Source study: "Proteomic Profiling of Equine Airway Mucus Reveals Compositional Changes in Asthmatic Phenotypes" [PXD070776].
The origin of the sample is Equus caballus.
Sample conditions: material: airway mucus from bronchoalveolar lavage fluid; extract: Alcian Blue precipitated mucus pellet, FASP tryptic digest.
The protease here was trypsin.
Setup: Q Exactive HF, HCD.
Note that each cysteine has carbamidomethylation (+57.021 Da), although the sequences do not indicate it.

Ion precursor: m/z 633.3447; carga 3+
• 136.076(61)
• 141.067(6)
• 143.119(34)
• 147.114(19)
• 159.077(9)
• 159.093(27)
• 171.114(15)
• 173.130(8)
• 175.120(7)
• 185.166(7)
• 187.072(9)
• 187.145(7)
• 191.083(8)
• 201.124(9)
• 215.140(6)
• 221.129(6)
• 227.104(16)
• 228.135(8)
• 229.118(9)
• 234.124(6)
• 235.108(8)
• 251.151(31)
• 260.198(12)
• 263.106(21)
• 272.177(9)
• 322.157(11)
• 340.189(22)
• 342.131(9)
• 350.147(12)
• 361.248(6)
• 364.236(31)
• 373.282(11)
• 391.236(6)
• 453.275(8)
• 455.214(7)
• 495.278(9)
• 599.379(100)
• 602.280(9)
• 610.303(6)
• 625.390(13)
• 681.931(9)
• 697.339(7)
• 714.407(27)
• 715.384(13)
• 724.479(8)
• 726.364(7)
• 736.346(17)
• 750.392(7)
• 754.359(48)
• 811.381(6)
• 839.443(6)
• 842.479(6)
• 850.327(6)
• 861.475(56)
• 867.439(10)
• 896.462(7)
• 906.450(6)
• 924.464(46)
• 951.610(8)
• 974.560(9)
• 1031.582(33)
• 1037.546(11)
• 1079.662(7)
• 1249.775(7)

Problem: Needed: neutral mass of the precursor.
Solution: The neutral mass is 1897.012 Da, from (m/z − 1.00728) × 3.

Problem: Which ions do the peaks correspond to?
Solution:
147.114 → y1+ +K
260.198 → y2+ +L
373.282 → y3+ +L
187.145 → y3++
599.379 → y5+ +PE
714.407 → y6+ +D
861.475 → y7+ +F
974.560 → y8+ +L
1031.582 → y9+ +G
251.151 → b2+ +IH
364.236 → b3+ +L
495.278 → b4+ +M
610.303 → b5+ +N[Deamidated]
697.339 → b6+ +S
754.359 → b7+ +G
867.439 → b8+ +I
924.464 → b9+ +G
1037.546 → b10+ +L
736.346 → b7-H2O+
906.450 → b9-H2O+
726.364 → a7+
839.443 → a8+
143.119 → int GI-CO
171.114 → int GI
227.104 → int PE
228.135 → int GIG
235.108 → int FD-CO
263.106 → int FD
340.189 → int PEL
342.131 → int DPE
453.275 → int PELL
455.214 → int DPEL

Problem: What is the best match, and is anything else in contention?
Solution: IHLMN[Deamidated]SGIGLFDPELLK - 99%

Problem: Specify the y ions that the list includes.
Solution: y1, y2, y3, y5, y6, y7, y8 and y9.

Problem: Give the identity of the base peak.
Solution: m/z 599.379 represents y5+, namely the last 5 residues (PELLK), charge 1+.

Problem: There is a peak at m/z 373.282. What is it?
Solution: The signal at m/z 373.282 corresponds to y3+, namely the last 3 residues (LLK), charge 1+.

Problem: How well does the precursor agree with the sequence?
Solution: Computed m/z 633.3413, giving +5.4 ppm error.